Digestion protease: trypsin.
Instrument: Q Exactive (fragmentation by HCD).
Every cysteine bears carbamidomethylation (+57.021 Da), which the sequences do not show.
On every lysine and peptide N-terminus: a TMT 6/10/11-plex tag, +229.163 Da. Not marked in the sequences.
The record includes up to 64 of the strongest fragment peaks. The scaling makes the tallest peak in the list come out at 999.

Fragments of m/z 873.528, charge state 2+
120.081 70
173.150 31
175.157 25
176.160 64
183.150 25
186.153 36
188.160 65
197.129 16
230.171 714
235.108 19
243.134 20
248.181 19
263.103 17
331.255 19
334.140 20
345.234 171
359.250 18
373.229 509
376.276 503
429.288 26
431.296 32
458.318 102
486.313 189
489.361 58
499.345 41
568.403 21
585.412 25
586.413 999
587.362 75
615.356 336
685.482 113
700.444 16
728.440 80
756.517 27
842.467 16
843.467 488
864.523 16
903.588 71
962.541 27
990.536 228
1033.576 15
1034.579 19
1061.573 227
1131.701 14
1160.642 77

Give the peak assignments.
y1 at 376.28, y2 at 489.36, y3 at 586.41, y4 at 685.48, y5 at 756.52, y6 at 903.59, y8 at 1131.70, b1 at 373.23, b2 at 486.31, b3 at 615.36, b4 at 728.44, b5 at 843.47, b6 at 990.54, b7 at 1061.57, b8 at 1160.64, y1-NH3 at 359.25, y3-H2O at 568.40, a1 at 345.23, a2 at 458.32, a3 at 587.36, a4 at 700.44, a6 at 962.54, a7 at 1033.58, prec-H2O²⁺ at 864.52, int. VP at 197.13, int. DF-CO at 235.11, int. IE at 243.13, int. DF at 263.10, int. DFA at 334.14, immonium F at 120.08, tag ion at 230.17, a7 M+1 at 1034.58

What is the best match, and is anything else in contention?
E(+14.02)IELDFAVPLK - 90%

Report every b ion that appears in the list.
b1, b2, b3, b4, b5, b6, b7 and b8.

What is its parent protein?
Titin (Ttn, A2ASS6), residues 13272 to 13282.